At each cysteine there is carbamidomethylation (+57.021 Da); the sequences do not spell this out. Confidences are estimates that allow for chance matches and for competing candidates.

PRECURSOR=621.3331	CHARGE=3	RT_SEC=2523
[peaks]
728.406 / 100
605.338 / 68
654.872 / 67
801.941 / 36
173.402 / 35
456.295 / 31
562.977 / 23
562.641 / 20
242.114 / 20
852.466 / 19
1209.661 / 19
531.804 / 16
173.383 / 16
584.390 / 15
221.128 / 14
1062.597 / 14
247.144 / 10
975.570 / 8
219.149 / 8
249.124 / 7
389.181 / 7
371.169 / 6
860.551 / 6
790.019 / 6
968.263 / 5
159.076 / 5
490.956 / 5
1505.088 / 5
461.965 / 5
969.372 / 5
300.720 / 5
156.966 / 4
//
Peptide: ASTFFVFSDYLKPALR (99%)
Mods: none; Calculated mass: 1860.9774 Da; Protein: Transketolase (tkt1, A0A0D8FXP6); Protein's organism: Ferrimicrobium acidiphilum; Neutral mass: 1860.977 Da; Specificity: one end was not made by the enzyme; Stretches of unproven order: A1-S2, D9-L11, P13-R16
Explained peaks:
y12²⁺	728.406
y10²⁺	605.338
y11²⁺	654.872
y13²⁺	801.941
y4	456.295
b3-H2O	242.114
y14²⁺	852.466
y10	1209.661
y9²⁺	531.804
y5	584.390
int(TF-CO)	221.128
y9	1062.597
int(FV)	247.144
y8	975.570
int(FV-CO)	219.149
int(TF)	249.124
b4-H2O	389.181
b2	159.076

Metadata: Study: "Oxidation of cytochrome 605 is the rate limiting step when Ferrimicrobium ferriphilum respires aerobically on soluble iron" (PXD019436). Sample source (organism): Ferrimicrobium acidiphilum DSM 19497. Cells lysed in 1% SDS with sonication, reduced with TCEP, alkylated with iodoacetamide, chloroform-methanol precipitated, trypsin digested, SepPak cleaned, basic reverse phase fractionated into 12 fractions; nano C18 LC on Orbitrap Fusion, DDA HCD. Sample details: run type: fraction series; strain: DSM 19497; material: cells; fraction: basic reverse phase fraction 06. Proteins were cut into peptides with trypsin. Mass spectrometer Orbitrap Fusion, fragmentation HCD.